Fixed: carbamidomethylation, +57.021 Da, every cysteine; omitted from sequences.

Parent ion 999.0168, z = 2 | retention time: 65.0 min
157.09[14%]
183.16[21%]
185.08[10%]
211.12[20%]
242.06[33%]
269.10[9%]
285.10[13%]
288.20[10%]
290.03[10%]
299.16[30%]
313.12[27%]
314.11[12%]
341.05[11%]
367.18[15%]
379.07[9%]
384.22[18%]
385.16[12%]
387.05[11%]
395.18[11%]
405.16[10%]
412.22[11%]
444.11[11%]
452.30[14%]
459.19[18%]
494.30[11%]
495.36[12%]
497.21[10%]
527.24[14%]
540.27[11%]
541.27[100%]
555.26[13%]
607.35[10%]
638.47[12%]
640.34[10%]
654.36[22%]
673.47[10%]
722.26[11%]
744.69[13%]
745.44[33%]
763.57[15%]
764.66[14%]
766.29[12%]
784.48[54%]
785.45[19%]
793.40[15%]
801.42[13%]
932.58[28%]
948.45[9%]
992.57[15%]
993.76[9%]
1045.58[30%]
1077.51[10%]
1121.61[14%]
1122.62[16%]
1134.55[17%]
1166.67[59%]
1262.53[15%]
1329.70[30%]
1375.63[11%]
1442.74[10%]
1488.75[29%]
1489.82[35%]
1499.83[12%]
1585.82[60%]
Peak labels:
| m/z | ion |
|---|---|
| 157.09 | a2 |
| 185.08 | b2 |
| 242.06 | b3 |
| 313.12 | b4 |
| 384.22 | a5 |
| 412.22 | b5 |
| 444.11 | y3 |
| 541.27 | y4 |
| 654.36 | y5 |
| 784.48 | y13-18^2 |
| 793.40 | y13^2 |
| 948.45 | y7 |
| 1077.51 | y8 |
| 1134.55 | y9 |
| 1262.53 | y10 |
| 1375.63 | y11 |
| 1488.75 | y12 |
| 1585.82 | y13 |
Shortlist:
  AIGAVPLIQGEYMIPCEK[+8.0142] 0.99
Molecular formula: C83[13C]6H145N19[15N]2O26S2
Calculated mass: 1996.0253 Da
Error: -3.1 ppm
Matched intensity: 39%
Backbone bonds with an ion: 13 of 17
From protein: Cathepsin D (CTSD, P07339)
Location: 314-331
Taxon: Homo sapiens
Order not fixed by the main ion series: A1-I2, Y12-M13, C16-K18

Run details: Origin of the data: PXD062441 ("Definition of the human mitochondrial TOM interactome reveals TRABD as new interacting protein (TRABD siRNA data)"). Organism of origin: Homo sapiens. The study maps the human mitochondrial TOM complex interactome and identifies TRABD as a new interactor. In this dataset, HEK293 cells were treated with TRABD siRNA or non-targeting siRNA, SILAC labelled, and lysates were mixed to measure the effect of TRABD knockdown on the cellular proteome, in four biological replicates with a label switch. The digest was prepared with trypsin. Fragment spectra were generated by HCD and measured on Orbitrap Ascend. Fragment m/z values are accurate only to about 0.5.